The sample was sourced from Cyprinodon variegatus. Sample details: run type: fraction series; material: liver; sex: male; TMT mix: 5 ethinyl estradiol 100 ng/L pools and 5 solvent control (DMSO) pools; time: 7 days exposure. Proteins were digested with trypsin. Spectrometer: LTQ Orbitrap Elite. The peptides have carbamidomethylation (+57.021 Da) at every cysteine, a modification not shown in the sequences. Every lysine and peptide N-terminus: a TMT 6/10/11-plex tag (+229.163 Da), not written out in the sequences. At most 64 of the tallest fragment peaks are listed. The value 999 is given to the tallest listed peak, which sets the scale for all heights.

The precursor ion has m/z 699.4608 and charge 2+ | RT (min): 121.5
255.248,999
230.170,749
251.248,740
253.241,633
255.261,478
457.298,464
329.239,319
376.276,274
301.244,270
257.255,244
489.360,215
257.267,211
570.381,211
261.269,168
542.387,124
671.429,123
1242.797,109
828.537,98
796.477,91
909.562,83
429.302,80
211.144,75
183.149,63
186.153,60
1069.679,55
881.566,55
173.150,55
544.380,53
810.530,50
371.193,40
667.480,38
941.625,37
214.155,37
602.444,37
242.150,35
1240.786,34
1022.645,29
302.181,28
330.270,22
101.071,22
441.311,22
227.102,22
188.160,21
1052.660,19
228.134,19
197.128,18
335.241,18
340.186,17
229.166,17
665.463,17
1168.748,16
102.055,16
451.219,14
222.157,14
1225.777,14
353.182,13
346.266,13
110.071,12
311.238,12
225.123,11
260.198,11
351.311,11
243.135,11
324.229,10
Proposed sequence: VQLEPIIK [0.99]
Formula: C60[13C]8H118N12[15N]2O16
Theoretical neutral mass: 1396.9059 Da
Precursor error: +0.8 ppm
Matched intensity: 43%
Bonds covered: 6 of 7
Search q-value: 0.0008
Taxon: Cyprinodon variegatus
Order not fixed by the main ion series: E4-P5
Interpreted peaks:
255.248,999 "?"
230.170,749 "intact tag"
251.248,740 "?"
253.241,633 "?"
255.261,478 "?"
457.298,464 "b2"
329.239,319 "b1"
376.276,274 "y1"
301.244,270 "a1"
257.255,244 "?"
489.360,215 "y2"
257.267,211 "?"
570.381,211 "b3"
261.269,168 "?"
542.387,124 "a3"
671.429,123 "?"
1242.797,109 "?"
828.537,98 "y5"
796.477,91 "b5"
909.562,83 "b6"
429.302,80 "a2"
211.144,75 "?"
183.149,63 "?"
186.153,60 "?"
1069.679,55 "y7"
881.566,55 "a6"
173.150,55 "?"
544.380,53 "?"
810.530,50 "y5-H2O"
371.193,40 "int(QLE)"
667.480,38 "?"
941.625,37 "y6"
214.155,37 "?"
602.444,37 "y3"
242.150,35 "?"
1240.786,34 "?"
1022.645,29 "b7"
302.181,28 "?"
330.270,22 "?"
101.071,22 "imm. Q"
441.311,22 "?"
227.102,22 "?"
188.160,21 "?"
1052.660,19 "y7-NH3"
228.134,19 "?"
197.128,18 "?"
335.241,18 "?"
340.186,17 "int(LEP)"
229.166,17 "?"
665.463,17 "?"
1168.748,16 "?"
102.055,16 "imm. E"
451.219,14 "?"
222.157,14 "?"
1225.777,14 "?"
353.182,13 "int(QLE-H2O)"
346.266,13 "?"
110.071,12 "?"
311.238,12 "?"
225.123,11 "?"
260.198,11 "?"
351.311,11 "?"
243.135,11 "?"
324.229,10 "int(PII)"